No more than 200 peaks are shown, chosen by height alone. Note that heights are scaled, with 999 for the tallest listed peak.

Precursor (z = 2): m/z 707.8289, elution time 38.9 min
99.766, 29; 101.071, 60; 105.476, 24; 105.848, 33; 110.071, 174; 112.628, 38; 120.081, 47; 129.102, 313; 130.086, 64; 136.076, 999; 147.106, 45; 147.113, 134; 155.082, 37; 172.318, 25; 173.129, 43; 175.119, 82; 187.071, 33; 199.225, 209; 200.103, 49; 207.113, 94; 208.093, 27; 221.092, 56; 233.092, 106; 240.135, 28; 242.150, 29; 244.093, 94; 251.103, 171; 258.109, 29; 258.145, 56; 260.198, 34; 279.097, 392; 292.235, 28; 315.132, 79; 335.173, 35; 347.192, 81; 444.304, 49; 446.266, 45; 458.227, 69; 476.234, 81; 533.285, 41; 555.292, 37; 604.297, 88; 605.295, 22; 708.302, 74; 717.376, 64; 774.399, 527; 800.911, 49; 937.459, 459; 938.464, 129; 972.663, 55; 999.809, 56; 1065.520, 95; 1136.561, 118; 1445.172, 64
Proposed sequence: YDAGAYGLQEAEK
Reliability: 99%
Mods: none | Chemical formula: C62H91N15O23 | Calculated monoisotopic mass: 1413.6412 Da | Explained intensity: 73% | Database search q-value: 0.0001 | Observed mass: 1413.643 Da
Ions assigned:
136.076: imm Y
774.399: y7
937.459: y8
279.097: b2
129.102: y1-H2O
251.103: a2
147.113: y1
938.464: y8 13C
1136.561: y11
1065.520: y10
244.093: internal DAG
604.297: y5
347.192: y3
476.234: y4
315.132: internal DAGA
458.227: y4-H2O
130.086: y1-NH3
717.376: y6
101.071: imm Q
221.092: internal YG
258.145: y2-H2O
200.103: internal AGA
187.071: internal DA
242.150: internal LQ
258.109: internal QE
605.295: y5 13C

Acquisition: The origin of the sample is Schistosoma mansoni. Experimental condition: material: esophageal fragment; time: adult, 45 days after mouse infection. Proteins were proteolysed with trypsin.